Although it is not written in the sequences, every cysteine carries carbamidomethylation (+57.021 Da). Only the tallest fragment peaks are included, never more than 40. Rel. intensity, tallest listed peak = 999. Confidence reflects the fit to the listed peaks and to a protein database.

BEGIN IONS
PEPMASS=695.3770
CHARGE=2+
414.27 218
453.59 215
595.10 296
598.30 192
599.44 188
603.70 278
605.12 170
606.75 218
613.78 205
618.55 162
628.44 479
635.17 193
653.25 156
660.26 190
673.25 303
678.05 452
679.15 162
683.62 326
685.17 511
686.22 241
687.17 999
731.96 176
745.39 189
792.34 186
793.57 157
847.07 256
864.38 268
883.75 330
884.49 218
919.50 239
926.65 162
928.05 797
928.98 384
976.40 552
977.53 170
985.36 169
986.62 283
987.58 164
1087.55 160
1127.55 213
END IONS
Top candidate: ANDILAFQITQR, 95%
Elemental formula: C61H100N18O19
Error: -1.3 ppm
Share of listed intensity explained: 19%
Cleavages seen: 5 of 11
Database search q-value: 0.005
Species: Ceratopteris richardii
Neutral mass: 1388.739 Da
Order not shown by the fragments: A1-I4, L5-A6, Q8-I9, Q11-R12
Fragment assignments: 414.27 [b4+]; 598.30 [b6+]; 745.39 [b7+]; 792.34 [y6+]; 976.40 [y8+]; 977.53 [y8+ M+1]; 986.62 [b9+]; 987.58 [b9+ M+1]; 1087.55 [b10+]

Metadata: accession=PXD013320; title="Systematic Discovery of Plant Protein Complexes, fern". The sample comes from Ceratopteris richardii. The sample: run type: fraction series; material: frond extract; extract: native extract, size exclusion chromatography. The enzyme used for digestion was trypsin. Source instrument: Orbitrap Fusion. Expect fragment mass errors of up to 0.5 m/z.